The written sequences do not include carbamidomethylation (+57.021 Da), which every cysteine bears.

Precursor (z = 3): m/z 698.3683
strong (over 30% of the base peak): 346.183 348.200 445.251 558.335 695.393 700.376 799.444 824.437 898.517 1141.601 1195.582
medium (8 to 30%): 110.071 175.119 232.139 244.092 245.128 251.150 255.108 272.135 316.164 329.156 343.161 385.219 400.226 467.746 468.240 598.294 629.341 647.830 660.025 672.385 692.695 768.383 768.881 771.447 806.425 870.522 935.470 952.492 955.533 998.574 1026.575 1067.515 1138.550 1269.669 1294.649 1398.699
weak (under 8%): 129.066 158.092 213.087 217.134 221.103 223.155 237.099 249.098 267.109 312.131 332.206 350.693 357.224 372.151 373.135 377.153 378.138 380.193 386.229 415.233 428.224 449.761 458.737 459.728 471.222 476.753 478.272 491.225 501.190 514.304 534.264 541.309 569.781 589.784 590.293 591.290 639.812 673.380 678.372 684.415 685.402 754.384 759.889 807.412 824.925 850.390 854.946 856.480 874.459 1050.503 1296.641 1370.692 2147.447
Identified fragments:
ion	m/z
y1 +R	175.119
y2 +G	232.139
y3 +N	346.183
y4 +V	445.251
y5 +L	558.335
y6 +H	695.393
y6++	348.200
y7 +E	824.437
y8 +Q	952.492
y8++	476.753
y9 +D	1067.515
y9++	534.264
y10 +A	1138.550
y10++	569.781
y11 +G	1195.582
y11++	598.294
y12 +V	1294.649
y12++	647.830
y16++	854.946
y18+++ +RI	660.025
b2 +DR	272.135
b3 +I	385.219
b5 +PF	629.341
b6 +A	700.376
b6++	350.693
b7 +V	799.444
b7++	400.226
b8 +V	898.517
b8++	449.761
b9 +G	955.533
b9++	478.272
b10 +A	1026.575
b11 +D	1141.601
b12 +Q	1269.669
b13 +E	1398.699
b14++ +H	768.383
b15++ +L	824.925
b16++ +V	874.459
y1-NH3	158.092
y3-NH3	329.156
y4-NH3	428.224
y5-NH3	541.309
y6-NH3	678.372
y7-NH3	807.412
y8-NH3	935.470
y8-H2O++	467.746
y8-NH3++	468.240
y9-NH3	1050.503
y11-NH3++	589.784
b2-NH3	255.108
a3	357.224
a6	672.385
a7	771.447
a8	870.522
a10	998.574
precursor-NH3+++	692.695
GA internal	129.066
PF-CO internal	217.134
HL-CO internal	223.155
DQ internal	244.092
PF internal	245.128
EH-H2O internal	249.098
HL internal	251.150
EH internal	267.109
PFA internal	316.164
VGAD internal	343.161
GADQ internal	372.151
DQE internal	373.135
EHL internal	380.193
PFAV internal	415.233
PFAVV internal	514.304
immonium H	110.071
b14++ isotope	768.881
Interpretation: DRIPFAVVGADQEHLVNGR [0.99]
Mods: none
Precursor error: +0.8 ppm
Bonds covered: 17 of 18
Protein's organism: Homo sapiens
Neutral mass: 2092.083 Da

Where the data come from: Derived from Homo sapiens. For digestion, trypsin was used. Fragmentation | HCD.